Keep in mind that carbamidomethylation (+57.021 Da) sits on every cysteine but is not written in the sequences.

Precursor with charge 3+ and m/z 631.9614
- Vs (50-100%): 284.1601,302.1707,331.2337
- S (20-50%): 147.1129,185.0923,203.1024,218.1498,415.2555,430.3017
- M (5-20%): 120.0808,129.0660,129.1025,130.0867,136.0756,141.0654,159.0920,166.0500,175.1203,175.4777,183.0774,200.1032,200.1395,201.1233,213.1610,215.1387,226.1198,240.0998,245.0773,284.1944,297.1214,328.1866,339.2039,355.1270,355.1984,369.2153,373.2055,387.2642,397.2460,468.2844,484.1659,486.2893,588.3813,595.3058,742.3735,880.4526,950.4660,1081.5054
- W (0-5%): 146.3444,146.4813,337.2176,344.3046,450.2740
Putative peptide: AQQGADEIMAHFAYWR - 90%
Modifications: none | Elemental formula: C85H120N24O24S | Calculated monoisotopic mass: 1892.8628 Da | Mass error: -0.2 ppm | Protein match: Haloacid dehalogenase-like hydrolase (PMI3339, B4F1Y0) | Species: Proteus mirabilis | Precursor neutral mass: 1892.862 Da | Order not fixed by the main ion series: A1-Q2, Q3-I8, A10-H11, A13-W15
Identified fragments:
120.0808  F immonium
136.0756  Y immonium
159.0920  W immonium
175.1203  y1
183.0774  b2-NH3
200.1032  b2
595.3058  y4
742.3735  y5
950.4660  y7
1081.5054  y8

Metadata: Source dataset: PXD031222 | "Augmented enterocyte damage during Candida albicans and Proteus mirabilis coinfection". Species listed for the study: Candida albicans and Proteus mirabilis HI4320. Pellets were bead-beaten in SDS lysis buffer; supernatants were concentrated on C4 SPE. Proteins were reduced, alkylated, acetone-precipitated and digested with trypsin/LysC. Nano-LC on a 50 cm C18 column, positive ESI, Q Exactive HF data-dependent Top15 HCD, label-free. Conditions of this sample: strain: HI4320; medium: KBM cell culture medium; treatment: none (unconditioned medium); time: 5 h. Proteolytic enzyme: trypsin. Instrument for these spectra: Q Exactive HF.